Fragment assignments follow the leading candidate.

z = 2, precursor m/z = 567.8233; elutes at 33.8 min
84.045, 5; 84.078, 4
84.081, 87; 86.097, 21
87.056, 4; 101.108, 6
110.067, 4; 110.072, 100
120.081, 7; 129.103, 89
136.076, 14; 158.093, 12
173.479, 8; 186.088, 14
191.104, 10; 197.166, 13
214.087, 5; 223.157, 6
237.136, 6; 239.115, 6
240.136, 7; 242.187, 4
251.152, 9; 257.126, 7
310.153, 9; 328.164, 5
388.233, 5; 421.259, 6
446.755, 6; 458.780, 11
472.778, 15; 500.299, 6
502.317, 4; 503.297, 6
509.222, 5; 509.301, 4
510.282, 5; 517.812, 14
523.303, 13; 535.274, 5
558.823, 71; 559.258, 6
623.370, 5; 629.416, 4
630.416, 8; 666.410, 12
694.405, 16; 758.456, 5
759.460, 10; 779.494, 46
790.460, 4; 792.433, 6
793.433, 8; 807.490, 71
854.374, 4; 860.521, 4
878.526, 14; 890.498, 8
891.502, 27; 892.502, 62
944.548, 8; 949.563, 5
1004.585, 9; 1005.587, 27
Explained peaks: [(110.072, "imm H"), (558.823, "prec-H2O++"), (807.490, "b8"), (779.494, "a8"), (86.097, "imm L/I"), (694.405, "b7"), (472.778, "b9++"), (878.526, "y8"), (186.088, "b2"), (523.303, "b10++"), (666.410, "a7"), (158.093, "a2"), (191.104, "y2"), (251.152, "LH internal"), (310.153, "y3-H2O"), (944.548, "b9"), (240.136, "AAP internal"), (257.126, "b3"), (223.157, "LH-CO internal"), (239.115, "b3-H2O"), (328.164, "y3"), (510.282, "b5"), (949.563, "y9"), (623.370, "b6"), (87.056, "a1"), (790.460, "b8-NH3"), (860.521, "y8-H2O")]
Top candidate: NAAPRIALHTA - confident
Mass error: +1.3 ppm; Bonds covered: 8 of 10; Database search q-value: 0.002; Protein: Origin recognition complex subunit 3 (ORC3, Q9UBD5); Position in protein: 592-602; Taxon: Homo sapiens; Stretches of unproven order: N1-A2, P4-R5

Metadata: The sample material stems from Homo sapiens. Conditions of this sample: run type: fraction series; strain: SK-N-MC expressing HLA-A*02:01; material: cells; health: Ewing sarcoma; treatment: interferon gamma; dose: 100 IU/mL; time: 24 h; extract: HLA class I peptides (bb7.2 immunoprecipitation); fraction: 4. Protease digestion: not performed. Recorded with HCD fragmentation (instrument: Orbitrap Fusion).